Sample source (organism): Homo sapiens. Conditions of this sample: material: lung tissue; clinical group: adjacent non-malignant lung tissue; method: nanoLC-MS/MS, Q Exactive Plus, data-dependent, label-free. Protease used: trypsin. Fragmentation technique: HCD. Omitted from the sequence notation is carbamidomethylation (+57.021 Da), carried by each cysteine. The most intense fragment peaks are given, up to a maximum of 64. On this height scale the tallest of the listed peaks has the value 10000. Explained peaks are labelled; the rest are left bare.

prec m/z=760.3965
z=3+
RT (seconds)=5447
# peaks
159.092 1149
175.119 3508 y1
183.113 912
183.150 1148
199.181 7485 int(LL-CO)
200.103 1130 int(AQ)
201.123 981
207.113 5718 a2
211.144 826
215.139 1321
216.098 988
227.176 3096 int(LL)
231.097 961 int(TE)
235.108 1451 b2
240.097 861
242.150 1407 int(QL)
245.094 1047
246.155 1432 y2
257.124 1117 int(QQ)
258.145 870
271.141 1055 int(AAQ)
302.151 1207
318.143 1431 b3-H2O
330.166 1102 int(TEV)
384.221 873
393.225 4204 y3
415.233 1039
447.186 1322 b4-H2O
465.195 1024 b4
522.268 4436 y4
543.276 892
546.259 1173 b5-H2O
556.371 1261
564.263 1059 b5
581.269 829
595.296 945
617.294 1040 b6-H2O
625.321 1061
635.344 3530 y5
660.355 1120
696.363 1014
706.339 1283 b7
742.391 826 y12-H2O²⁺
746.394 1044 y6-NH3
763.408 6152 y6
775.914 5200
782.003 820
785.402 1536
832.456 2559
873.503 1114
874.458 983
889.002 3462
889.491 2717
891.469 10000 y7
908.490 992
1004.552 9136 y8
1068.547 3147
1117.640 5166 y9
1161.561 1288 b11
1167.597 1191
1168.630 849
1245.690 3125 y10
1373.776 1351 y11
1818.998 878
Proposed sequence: AYTEVAAAQQQLLQQLEFAR as its M+1 isotope, probability 0.85; else none of these, probability 0.15
Mods: none
Calculated mass: 2277.1753 Da
Share of listed intensity explained: 66%
Bond coverage: 15 of 19
Protein: Envoplakin (EVPL, Q92817)
Position in protein: 863-882
Taxon: Homo sapiens